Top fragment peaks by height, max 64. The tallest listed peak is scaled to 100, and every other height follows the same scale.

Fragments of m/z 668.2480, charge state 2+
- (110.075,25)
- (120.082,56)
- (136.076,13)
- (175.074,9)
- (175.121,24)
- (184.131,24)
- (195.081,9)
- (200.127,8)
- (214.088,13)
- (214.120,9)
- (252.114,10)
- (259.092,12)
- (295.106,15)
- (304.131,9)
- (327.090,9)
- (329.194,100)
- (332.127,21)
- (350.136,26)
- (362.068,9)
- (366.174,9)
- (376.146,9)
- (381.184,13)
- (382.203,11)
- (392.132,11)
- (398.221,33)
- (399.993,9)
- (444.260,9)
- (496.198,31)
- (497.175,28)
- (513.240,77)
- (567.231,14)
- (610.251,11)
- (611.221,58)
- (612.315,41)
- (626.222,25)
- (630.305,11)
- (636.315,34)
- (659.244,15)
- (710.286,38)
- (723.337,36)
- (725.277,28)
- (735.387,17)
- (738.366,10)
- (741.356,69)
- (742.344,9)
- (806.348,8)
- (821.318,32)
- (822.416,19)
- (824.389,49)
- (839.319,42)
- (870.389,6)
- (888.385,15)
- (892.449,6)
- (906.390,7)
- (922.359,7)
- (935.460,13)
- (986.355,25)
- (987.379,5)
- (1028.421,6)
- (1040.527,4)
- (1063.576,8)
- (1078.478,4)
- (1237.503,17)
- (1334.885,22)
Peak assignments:
m/z 329.194: y(3)+
m/z 513.240: y(5)-H3PO4+
m/z 741.356: y(7)-H3PO4+
m/z 611.221: y(5)+
m/z 120.082: imm(F)
m/z 839.319: y(7)+
m/z 612.315: y(6)-H3PO4+
m/z 710.286: y(6)+
m/z 398.221: y(4)-H3PO4+
m/z 821.318: y(7)-H2O+
m/z 496.198: y(4)+
m/z 725.277: b(6)+
m/z 497.175: b(4)+
m/z 350.136: b(3)+
m/z 626.222: b(5)+
m/z 986.355: y(8)+
m/z 175.121: y(1)+
m/z 332.127: b(3)-H2O+
m/z 659.244: p-H2O++
m/z 888.385: y(8)-H3PO4+
m/z 567.231: y(9)++
m/z 175.074: a(2)+
Proposed peptide: DSFM(+15.99)EVDS(+79.97)PGR (high)
PTMs: oxidation on M4 and phosphorylation on S8
Molecular formula: C51H79N14O24PS
Calculated mass: 1334.4850 Da
Mass error: -2.7 ppm
Cleavages seen: 8 of 10
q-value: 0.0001
Observed mass: 1334.481 Da
Order not shown by the fragments: D1-S2, P9-G10

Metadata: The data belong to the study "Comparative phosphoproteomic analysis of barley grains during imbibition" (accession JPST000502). Sample details: organism: Hordeum vulgare; strain: Golden Promise; material: embryo; extract: phosphopeptide enrichment (HAMMOC, titania). Protease: trypsin. Analysis was carried out on TripleTOF 5600.